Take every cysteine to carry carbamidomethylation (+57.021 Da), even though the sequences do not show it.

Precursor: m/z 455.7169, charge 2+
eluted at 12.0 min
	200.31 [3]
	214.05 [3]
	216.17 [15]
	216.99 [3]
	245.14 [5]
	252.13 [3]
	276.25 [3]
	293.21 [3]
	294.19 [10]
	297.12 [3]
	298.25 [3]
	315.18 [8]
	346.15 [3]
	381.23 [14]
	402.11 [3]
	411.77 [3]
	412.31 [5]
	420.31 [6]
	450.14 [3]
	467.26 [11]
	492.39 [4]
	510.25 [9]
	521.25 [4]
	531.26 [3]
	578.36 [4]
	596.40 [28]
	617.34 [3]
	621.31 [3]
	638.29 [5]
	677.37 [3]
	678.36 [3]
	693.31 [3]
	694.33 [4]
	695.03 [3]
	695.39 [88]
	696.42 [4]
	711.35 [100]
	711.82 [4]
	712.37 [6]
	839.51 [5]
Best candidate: AKDEYER (prob. 95%)
Mods: none; Chemical formula: C38H59N11O15; Calculated mass: 909.4192 Da; Explained intensity: 45%; Backbone bonds with an ion: 4 of 6; Organism: Homo sapiens
Annotation:
200.31	b2
297.12	b3-H2O
298.25	b3-NH3
315.18	b3
420.31	y6^2
467.26	y3
578.36	y4-H2O
596.40	y4
693.31	y5-H2O
694.33	y5-NH3
711.35	y5
839.51	y6

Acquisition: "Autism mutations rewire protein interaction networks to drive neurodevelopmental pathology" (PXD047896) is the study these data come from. The sample analysed here came from Homo sapiens. Experimental condition: method: Orbitrap Fusion Lumos, label-free. Proteins were subjected to digestion with trypsin. Peptide fragmentation: HCD. Low-resolution MS/MS; allow 0.5 m/z on fragment masses.